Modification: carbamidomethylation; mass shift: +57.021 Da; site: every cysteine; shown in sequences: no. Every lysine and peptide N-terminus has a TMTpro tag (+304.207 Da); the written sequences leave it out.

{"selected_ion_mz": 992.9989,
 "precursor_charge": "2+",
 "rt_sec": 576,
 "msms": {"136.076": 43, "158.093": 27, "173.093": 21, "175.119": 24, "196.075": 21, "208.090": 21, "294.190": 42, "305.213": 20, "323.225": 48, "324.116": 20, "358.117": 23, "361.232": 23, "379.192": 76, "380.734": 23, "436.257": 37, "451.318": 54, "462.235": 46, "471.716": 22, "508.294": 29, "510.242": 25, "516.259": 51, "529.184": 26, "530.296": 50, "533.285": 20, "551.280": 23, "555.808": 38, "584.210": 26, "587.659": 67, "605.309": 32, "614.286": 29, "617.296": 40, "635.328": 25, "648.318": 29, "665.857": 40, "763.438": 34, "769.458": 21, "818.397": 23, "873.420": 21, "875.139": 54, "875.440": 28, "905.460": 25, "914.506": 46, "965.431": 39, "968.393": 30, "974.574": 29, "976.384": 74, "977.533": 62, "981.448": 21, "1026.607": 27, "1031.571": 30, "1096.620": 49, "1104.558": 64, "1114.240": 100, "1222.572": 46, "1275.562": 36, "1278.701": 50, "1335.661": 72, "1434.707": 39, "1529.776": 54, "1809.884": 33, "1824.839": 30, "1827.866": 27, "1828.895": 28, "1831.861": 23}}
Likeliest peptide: MDVLGTVGSCGAPNFR - strong
Mods: only the fixed ones
Chemical formula: C78[13C]7H138N22[15N]2O26S2
Calculated monoisotopic mass: 1983.9831 Da
Cleavages seen: 7 of 15
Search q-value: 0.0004
Taxon: Homo sapiens
Stretches of unproven order: G5-V7, G8-A12, P13-F15
Marked peaks: 1335.66 = y13, 516.26 = y4-NH3, 1222.57 = y12, 965.43 = y9, 1434.71 = y14, 436.26 = b1, 763.44 = b4, 158.09 = y1-NH3, 175.12 = y1, 551.28 = b2, 533.29 = y4

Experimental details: Derived from Homo sapiens. The sample: run type: fraction series; material: spinal cord tissue; extract: high-pH reversed-phase peptide fraction; fraction: 05. The digestion used trypsin. Which instrument and fragmentation? Orbitrap Astral and HCD.